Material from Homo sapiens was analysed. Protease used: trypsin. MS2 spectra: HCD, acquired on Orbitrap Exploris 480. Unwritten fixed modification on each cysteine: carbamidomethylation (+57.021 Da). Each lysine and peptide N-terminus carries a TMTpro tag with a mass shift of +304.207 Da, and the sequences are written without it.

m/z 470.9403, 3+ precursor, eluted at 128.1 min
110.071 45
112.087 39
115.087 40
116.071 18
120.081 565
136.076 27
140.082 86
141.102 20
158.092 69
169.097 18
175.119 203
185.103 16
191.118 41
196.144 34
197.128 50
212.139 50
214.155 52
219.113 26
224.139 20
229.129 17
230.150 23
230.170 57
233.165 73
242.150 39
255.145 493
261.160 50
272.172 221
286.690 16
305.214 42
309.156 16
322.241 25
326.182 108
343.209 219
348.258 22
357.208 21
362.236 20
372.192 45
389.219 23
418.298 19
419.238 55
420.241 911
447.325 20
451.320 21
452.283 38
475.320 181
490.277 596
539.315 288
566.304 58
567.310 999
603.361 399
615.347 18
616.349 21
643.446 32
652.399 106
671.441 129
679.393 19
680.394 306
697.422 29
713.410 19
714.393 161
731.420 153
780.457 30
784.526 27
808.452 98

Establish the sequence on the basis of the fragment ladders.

The uncharged mass of the precursor at m/z 470.9403 (3+) is 1409.799 Da.

y series, C-terminal residue first, counted from water plus a proton (19.018):
y1 175.119: +156.101 = R
y2 272.172: +97.053 = P
y3 343.209: +71.037 = A
y4 490.277: +147.068 = F
y5 603.361: +113.084 = L/I
y6 731.420: +128.059 = Q
From the end of the y ladder to the whole peptide (MH+): 679.39 = a gap (residues unknown)

For the b series, read from the N-terminus and start from a proton (1.007):
b1 420.241: +419.234 = D with the terminal +304.21
b2 567.310: +147.069 = F
b3 680.394: +113.084 = L/I
b4 808.452: +128.058 = Q

The matching sequence is DFLQLFAPR, which has a calculated mass of 1409.799 Da. The masses do not tell L from I, so that choice is not read from the ladders.

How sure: 99%
Peaks accounted for: 567.310 [b2], 420.241 [b1], 490.277 [y4], 120.081 [imm. F], 255.145 [y2-NH3], 603.361 [y5], 680.394 [b3], 539.315 [a2], 272.172 [y2], 343.209 [y3], 175.119 [y1], 714.393 [y6-NH3], 731.420 [y6], 326.182 [y3-NH3], 652.399 [a3], 808.452 [b4], 233.165 [int. FL-CO], 158.092 [y1-NH3], 214.155 [int. LQ-CO], 261.160 [int. FL], 305.214 [whole tag], 191.118 [int. FA-CO], 242.150 [int. LQ], 112.087 [imm. R-NH3], 780.457 [a4], 219.113 [int. FA], 389.219 [int. FLQ], 141.102 [int. AP-CO], 169.097 [int. AP]